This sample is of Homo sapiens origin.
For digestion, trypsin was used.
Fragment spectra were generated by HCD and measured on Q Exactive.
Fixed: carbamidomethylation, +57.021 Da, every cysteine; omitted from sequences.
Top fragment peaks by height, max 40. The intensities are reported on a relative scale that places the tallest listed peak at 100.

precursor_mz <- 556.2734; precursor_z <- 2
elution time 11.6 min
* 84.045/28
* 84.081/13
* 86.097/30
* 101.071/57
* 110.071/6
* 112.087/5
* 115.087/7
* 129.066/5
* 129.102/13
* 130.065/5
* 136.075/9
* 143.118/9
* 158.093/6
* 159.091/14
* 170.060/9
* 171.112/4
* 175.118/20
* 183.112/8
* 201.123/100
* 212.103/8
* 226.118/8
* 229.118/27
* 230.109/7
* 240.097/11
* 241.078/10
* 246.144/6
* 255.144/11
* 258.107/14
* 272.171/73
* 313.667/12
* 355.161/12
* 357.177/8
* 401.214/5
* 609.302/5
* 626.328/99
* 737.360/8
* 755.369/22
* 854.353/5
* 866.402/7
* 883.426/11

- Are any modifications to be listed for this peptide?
  No.

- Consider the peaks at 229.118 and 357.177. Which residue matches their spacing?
  Between the peaks lies a gap of 128.059, matching glutamine (Q), for which the residue mass is 128.059.

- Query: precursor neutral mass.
  That works out to 1110.532 Da: (m/z − 1.00728) × 2.

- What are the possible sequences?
  * DLQEPQEPR - confident

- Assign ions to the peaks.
  201.12 -> a2, 626.33 -> y5, 272.17 -> y2, 101.07 -> Imm-Q, 86.10 -> Imm-L/I, 84.05 -> Imm-E-H2O, 229.12 -> b2, 755.37 -> y6, 175.12 -> y1, 258.11 -> internal QE, 355.16 -> internal QEP, 313.67 -> y5^2, 240.10 -> internal QE-H2O, 883.43 -> y7, 255.14 -> y2-NH3, 357.18 -> b3, 226.12 -> internal PQ, 737.36 -> y6-H2O, 866.40 -> y7-NH3, 158.09 -> y1-NH3, 609.30 -> y5-NH3, 112.09 -> Imm-R-NH3, 401.21 -> y3

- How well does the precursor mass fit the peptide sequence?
  Since the calculated m/z is 556.2726, the error works out to +1.5 ppm.